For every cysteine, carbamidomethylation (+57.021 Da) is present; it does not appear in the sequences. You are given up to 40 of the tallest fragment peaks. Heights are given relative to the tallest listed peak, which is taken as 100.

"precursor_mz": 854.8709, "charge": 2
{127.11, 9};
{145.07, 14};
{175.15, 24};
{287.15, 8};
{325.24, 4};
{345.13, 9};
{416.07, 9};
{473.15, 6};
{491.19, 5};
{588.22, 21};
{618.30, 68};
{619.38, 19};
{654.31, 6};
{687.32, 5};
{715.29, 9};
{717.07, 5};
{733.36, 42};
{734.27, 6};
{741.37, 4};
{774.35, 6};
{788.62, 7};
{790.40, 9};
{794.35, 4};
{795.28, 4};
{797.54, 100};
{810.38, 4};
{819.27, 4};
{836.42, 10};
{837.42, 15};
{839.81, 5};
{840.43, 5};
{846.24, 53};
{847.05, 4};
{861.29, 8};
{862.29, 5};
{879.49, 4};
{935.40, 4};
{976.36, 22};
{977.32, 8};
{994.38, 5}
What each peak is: 175.15 (y1), 345.13 (y3), 618.30 (y6), 733.36 (y7), 935.40 (y9), 797.54 (y16++), 416.07 (b4), 473.15 (b5), 588.22 (b6), 774.35 (b8), 861.29 (b9), 976.36 (b10), 715.29 (y7-H2O), 846.24 (p-H2O++), 619.38 (y6 isotope), 734.27 (y7 isotope), 862.29 (b9 isotope), 977.32 (b10 isotope)
Candidates, best first:
1) DSGRGDSVSDN[Deamidated]GSEAVR (95%)
PTMs: deamidation on N11; Elemental formula: C64H105N23O32; Monoisotopic mass: 1707.7296 Da; Precursor mass error: -1.4 ppm; Backbone bonds with an ion: 10 of 16; Order taken from the database: S2-R4, S7-V8, G12-E14, A15-V16

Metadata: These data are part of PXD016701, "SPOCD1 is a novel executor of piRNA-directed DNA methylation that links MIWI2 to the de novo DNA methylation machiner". The sample derives from Mus musculus. Sample details: material: foetal testis; time: embryonic day 16.5; genotype: wild type; treatment: benzonase; extract: anti-HA immunoprecipitation. Digest: trypsin. The fragmentation method was HCD, and the measurements were made on Orbitrap Fusion Lumos. The fragment scans are low resolution (about ±0.5 m/z).